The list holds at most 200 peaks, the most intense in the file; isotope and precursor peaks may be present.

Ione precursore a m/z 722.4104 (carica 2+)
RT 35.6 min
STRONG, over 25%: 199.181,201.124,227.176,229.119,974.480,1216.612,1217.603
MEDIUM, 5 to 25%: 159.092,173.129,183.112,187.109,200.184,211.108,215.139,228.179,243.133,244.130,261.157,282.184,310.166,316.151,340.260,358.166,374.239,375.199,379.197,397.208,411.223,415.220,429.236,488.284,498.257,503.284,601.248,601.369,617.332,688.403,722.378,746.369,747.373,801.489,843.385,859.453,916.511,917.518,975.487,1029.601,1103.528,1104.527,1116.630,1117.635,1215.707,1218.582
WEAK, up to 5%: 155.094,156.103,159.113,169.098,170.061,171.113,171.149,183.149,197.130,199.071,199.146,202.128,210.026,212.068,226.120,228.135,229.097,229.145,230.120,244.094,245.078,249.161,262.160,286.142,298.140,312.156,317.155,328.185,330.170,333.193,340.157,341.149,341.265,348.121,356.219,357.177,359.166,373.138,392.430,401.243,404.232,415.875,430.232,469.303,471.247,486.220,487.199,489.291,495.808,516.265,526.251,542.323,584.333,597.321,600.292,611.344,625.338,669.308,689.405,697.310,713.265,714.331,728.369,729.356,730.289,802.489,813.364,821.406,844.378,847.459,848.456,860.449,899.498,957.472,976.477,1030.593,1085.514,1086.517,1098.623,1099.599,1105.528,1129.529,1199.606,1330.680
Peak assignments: 201.12 a2, 202.13 a2 M+1, 211.11 b2-H2O, 229.12 b2, 230.12 b2 M+1, 244.13 y2-NH3, 261.16 y2, 262.16 y2 M+1, 298.14 int SLD-H2O, 316.15 int SLD, 317.16 int SLD M+1, 328.19 b3, 375.20 y3, 397.21 b4-H2O, 401.24 y7++, 415.22 b4, 429.24 int SLDL, 488.28 y4, 489.29 y4 M+1, 601.37 y5, 688.40 y6, 689.41 y6 M+1, 801.49 y7, 802.49 y7 M+1, 899.50 y8-NH3, 916.51 y8, 917.52 y8 M+1, 1029.60 y9, 1098.62 y10-H2O, 1099.60 y10-NH3, 1116.63 y10, 1117.64 y10 M+1, 1215.71 y11
Sequence: EVVSLDLSIINNK (confident)
Formula: C63H110N16O22
Calculated monoisotopic mass: 1442.7981 Da
Precursor error: +5.7 ppm
Bond coverage: 10 of 12
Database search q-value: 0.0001
Neutral mass: 1442.806 Da
Residues whose order the peaks leave open: E1-V2, N12-K13
Probable second peptide in the scan: LILEDIENEINK [z=2] - 227.18 b2, 340.26 b3, 374.24 y3, 469.30 b4, 503.28 y4, 584.33 b5, 617.33 y5, 746.37 y6, 859.45 y7, 974.48 y8, 1103.53 y9, 1216.61 y10

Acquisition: Conditions of this sample: organism: Plasmodium falciparum; strain: NF54; extract: streptavidin pull-down of biotinylated proteins; method: nanoLC-MS/MS Orbitrap Exploris 480 DDA positive mode. Proteins were cut into peptides with trypsin. The technique used to fragment the peptides was HCD.